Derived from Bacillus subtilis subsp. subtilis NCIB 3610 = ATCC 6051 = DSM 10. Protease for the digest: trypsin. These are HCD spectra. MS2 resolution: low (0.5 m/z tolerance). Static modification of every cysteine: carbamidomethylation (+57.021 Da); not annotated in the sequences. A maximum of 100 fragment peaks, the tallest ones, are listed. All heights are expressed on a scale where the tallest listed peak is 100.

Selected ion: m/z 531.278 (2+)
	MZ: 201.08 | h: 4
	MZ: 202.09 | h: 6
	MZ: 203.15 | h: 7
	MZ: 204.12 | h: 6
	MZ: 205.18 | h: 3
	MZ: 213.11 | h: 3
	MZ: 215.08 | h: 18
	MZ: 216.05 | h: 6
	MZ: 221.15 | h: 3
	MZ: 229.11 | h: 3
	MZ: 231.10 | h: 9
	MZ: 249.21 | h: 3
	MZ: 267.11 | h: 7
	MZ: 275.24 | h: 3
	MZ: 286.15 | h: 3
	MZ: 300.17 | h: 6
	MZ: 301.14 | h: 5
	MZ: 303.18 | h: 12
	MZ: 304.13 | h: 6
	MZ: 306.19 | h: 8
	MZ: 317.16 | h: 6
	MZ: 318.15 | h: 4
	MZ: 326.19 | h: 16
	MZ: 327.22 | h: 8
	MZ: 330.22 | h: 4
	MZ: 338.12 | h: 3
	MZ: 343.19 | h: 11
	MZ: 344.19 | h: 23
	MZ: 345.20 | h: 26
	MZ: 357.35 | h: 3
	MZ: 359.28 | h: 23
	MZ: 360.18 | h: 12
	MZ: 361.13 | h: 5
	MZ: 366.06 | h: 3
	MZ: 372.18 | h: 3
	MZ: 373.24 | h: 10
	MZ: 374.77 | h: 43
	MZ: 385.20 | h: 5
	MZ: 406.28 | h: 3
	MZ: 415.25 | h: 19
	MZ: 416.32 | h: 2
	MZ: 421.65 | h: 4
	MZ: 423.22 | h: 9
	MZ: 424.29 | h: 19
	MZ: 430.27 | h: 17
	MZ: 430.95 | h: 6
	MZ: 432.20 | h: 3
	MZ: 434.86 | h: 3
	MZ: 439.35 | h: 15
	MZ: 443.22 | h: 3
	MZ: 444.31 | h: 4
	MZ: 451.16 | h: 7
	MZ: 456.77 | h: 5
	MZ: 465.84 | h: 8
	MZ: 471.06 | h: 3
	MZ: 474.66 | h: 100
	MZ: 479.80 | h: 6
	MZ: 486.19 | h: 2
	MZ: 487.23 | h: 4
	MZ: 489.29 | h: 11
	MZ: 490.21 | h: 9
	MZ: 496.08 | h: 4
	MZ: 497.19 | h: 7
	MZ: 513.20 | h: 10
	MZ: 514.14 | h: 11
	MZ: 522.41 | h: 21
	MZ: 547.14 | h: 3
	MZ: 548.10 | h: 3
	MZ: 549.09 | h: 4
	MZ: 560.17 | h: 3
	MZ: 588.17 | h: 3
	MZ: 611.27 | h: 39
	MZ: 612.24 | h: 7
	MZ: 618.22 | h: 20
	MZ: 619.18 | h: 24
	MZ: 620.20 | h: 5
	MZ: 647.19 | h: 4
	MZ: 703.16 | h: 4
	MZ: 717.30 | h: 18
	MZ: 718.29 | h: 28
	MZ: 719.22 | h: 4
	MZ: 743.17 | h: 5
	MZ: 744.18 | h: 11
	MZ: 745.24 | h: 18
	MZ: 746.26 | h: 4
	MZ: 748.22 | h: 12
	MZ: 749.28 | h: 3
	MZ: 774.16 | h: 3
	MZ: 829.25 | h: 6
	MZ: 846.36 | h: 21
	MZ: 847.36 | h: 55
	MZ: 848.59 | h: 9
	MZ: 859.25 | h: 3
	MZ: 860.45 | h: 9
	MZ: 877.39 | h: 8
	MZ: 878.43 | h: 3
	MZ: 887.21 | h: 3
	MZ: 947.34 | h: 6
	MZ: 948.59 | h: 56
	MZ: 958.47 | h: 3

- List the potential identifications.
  {"LAEHHDALR": "90%", "IAEHHDALR": "5%"}
The I/L forms fit the peaks equally well.

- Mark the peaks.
  y8(2+) or y4 (474.66), y8 (948.59), y6(2+) (374.77), y5 (611.27), y3 (359.28), parent-H2O(2+) (522.41), y7(2+) (439.35), y6 (748.22), y7-NH3 (860.45), y7 (877.39), b4 (451.16), y5 iso1 (612.24), b5 (588.17), a3 (286.15), y6 iso1 (749.28), y7 iso1 (878.43)

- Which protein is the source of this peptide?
  Plipastatin synthase subunit C (ppsC, P39847), residues 2133 to 2141.

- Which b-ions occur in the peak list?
  b4 and b5.